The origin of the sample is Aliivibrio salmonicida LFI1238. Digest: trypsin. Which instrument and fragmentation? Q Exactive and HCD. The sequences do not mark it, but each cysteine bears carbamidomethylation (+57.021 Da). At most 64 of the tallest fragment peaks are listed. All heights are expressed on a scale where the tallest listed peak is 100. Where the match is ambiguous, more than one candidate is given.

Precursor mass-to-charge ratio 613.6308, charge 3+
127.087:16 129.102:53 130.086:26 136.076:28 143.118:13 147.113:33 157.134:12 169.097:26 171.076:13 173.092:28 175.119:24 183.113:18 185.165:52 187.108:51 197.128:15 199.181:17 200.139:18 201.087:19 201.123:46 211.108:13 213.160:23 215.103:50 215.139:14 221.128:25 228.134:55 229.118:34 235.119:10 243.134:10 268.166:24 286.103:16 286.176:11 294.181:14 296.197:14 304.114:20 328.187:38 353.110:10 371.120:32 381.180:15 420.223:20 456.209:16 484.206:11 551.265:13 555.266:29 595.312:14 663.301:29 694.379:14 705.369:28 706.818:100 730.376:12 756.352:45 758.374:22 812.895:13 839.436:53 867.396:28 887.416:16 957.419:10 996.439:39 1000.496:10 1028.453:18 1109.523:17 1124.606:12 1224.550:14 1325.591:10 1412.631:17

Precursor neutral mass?
Neutral mass = 3 × (m/z − 1.00728) = 1837.871 Da.

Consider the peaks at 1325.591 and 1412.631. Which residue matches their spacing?
Taking the difference yields 87.040, in agreement with serine (S), residue mass 87.032.

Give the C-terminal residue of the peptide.
Lysine (K).

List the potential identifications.
VDIVSTDIECRPCFK (very strong, 99%)

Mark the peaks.
129.102 y1-H2O | 130.086 y1-NH3 | 147.113 y1 | 187.108 a2 | 215.103 b2 | 286.103 int STD-H2O | 294.181 y2 | 304.114 int STD | 328.187 b3 | 551.265 y4 | 555.266 y8++ | 663.301 y10++ | 706.818 y11++ | 756.352 y12++ | 812.895 y13++ | 867.396 y6 | 996.439 y7 | 1109.523 y8 | 1224.550 y9 | 1325.591 y10 | 1412.631 y11
Another precursor seems to contribute: LNLEYTIM[Oxidation]SK/2 at m/z 614.32, with 228.134 b2 | 381.180 y3 | 595.312 y5 | 758.374 y6 | 887.416 y7 | 1000.496 y8